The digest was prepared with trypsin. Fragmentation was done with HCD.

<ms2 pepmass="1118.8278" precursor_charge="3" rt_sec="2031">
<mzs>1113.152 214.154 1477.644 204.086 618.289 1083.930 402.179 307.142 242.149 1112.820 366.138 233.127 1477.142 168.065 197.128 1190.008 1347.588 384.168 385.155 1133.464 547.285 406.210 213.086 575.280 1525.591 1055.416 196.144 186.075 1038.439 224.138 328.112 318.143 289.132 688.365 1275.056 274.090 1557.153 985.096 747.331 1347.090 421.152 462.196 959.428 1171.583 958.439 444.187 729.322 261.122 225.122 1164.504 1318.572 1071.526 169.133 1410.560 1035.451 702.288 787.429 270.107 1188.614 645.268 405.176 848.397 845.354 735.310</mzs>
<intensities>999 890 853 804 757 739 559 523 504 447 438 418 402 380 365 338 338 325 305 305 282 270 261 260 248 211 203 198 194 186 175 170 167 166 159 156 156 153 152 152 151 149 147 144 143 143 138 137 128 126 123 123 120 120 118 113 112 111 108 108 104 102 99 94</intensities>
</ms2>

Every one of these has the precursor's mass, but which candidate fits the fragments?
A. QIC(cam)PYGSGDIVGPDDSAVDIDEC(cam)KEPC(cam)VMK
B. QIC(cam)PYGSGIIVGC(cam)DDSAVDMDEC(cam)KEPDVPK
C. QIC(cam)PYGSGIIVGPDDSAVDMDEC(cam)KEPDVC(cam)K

Candidate C, QIC(cam)PYGSGIIVGPDDSAVDMDEC(cam)KEPDVC(cam)K.

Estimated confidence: 99%
Interpreted peaks:
213.086  internal PD
214.154  a2+
224.138  b2-H2O+
225.122  b2-NH3+
242.149  b2+
261.122  y4++
270.107  internal GPD
289.132  y2-H2O+
307.142  y2+
318.143  internal PYG
328.112  internal PDD
384.168  b3-H2O+
385.155  b3-NH3+
402.179  b3+
405.176  internal PYGS
406.210  y3+
421.152  internal C(cam)PY
462.196  internal PYGSG
575.280  internal PYGSGI
618.289  y5+
645.268  b5-NH3+
702.288  b6-NH3+
729.322  y6-H2O+
747.331  y6+
845.354  b8-H2O+
958.439  b9-H2O+
959.428  b9-NH3+
985.096  y27+++
1035.451  y8+
1038.439  y28+++
1055.416  y18++
1071.526  b10-H2O+
1083.930  y19++
1112.820  precursor-H2O+++
1113.152  precursor-NH3+++
1133.464  y20++
1164.504  y9+
1171.583  b11-NH3+
1188.614  b11+
1190.008  y21++
1275.056  y23++
1318.572  y24++
1347.090  y25++
1347.588  y25++ 13C
1410.560  y11+
1477.142  y27++
1477.644  y27++ 13C
1525.591  y12+
1557.153  y28++